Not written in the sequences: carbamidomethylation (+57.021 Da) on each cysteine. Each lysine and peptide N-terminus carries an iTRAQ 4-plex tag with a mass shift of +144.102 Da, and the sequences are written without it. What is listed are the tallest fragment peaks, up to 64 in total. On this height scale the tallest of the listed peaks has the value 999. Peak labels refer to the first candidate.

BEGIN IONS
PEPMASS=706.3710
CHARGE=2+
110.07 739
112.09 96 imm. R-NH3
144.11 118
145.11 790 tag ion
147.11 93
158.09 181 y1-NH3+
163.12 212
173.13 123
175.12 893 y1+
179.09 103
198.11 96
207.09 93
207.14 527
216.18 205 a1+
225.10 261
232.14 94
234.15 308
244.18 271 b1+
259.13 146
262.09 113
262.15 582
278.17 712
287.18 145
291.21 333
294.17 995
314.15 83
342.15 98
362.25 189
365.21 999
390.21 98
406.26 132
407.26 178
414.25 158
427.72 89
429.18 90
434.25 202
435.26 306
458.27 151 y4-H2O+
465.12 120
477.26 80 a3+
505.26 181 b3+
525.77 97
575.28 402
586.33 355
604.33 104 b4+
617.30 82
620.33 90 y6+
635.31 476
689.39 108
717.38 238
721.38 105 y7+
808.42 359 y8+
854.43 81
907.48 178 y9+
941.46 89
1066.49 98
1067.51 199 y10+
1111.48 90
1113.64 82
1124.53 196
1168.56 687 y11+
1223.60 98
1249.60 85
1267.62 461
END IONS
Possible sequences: {"VTCVSTGSTTVR": "very strong"}
PTMs: only the fixed ones; Elemental formula: C54[13C]3H102N17[15N]O21S; Monoisotopic mass: 1410.7259 Da; Mass error: +1.1 ppm; Matched intensity: 28%; Bond coverage: 7 of 11; Protein match: Receptor-type tyrosine-protein phosphatase F (Ptprf, A2A8L5); Observed mass: 1410.727 Da

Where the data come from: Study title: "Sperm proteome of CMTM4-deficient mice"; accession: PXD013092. Sample origin: Mus musculus. Experimental condition: material: sperm; itraq mix: Cmtm4 knockout and wild type. Proteolysis was carried out with trypsin. For these measurements the instrument was Q Exactive.